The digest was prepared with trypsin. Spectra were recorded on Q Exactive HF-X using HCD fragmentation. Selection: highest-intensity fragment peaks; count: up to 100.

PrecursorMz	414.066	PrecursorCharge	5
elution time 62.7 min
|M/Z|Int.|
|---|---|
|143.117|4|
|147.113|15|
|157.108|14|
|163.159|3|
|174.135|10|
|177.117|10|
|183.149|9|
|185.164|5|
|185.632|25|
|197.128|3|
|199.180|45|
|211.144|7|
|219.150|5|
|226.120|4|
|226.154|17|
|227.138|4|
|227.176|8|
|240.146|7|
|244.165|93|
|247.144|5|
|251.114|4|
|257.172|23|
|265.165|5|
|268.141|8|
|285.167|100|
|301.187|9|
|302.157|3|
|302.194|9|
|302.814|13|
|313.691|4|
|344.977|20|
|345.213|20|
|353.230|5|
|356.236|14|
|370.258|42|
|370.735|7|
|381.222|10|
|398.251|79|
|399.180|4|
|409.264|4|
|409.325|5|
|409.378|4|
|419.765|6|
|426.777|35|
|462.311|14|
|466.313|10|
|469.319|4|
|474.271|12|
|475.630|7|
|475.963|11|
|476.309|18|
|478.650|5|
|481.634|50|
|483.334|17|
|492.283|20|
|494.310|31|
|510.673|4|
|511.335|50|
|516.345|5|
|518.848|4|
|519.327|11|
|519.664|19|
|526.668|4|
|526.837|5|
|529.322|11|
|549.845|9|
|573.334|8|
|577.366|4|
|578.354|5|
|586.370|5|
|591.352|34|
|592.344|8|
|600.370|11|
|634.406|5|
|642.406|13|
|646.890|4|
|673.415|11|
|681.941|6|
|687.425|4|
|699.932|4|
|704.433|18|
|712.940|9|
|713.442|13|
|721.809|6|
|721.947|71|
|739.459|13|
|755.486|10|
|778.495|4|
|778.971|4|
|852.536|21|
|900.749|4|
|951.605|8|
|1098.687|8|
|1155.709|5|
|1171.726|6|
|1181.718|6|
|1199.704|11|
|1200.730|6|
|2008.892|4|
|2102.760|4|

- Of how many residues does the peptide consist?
  A total of 17 residues.

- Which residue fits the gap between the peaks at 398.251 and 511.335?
  Difference 113.084, in line with leucine or isoleucine (L/I) (residue mass 113.084).

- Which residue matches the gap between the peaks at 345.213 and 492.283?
  Taking the difference yields 147.070, in agreement with phenylalanine (F), residue mass 147.068.

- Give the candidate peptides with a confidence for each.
  RQILLPFRKPLIVFTPK
Assignment confidence: 99%
Also possible: none close

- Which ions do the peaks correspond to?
  y1+: 147.113
int(LP-CO): 183.149
int(IL-CO): 199.180
int(LP): 211.144
int(VF-CO): 219.150
y2-H2O+: 226.154
y2-NH3+: 227.138
int(IL): 227.176
y2+: 244.165
int(VF): 247.144
a2+: 257.172
b2-NH3+: 268.141
b2+: 285.167
y3+: 345.213
a3+: 370.258
b3-NH3+: 381.222
b3+: 398.251
y7++: 409.264
y4-H2O+: 474.271
y12+++: 481.634
y4+: 492.283
b4-NH3+: 494.310
b4+: 511.335
y13+++: 519.327
y13+++ 13C: 519.664
int(PFRK): 529.322
y5-H2O+: 573.334
y5+: 591.352
y11++: 673.415
b11++: 681.941
y6+: 704.433
y12-H2O++: 712.940
y12-H2O++ 13C: 713.442
y12++: 721.947
int(PFRKPL): 739.459
y13++: 778.495

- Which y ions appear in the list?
  y1, y2, y3, y4, y5, y6, y7, y11, y12 and y13.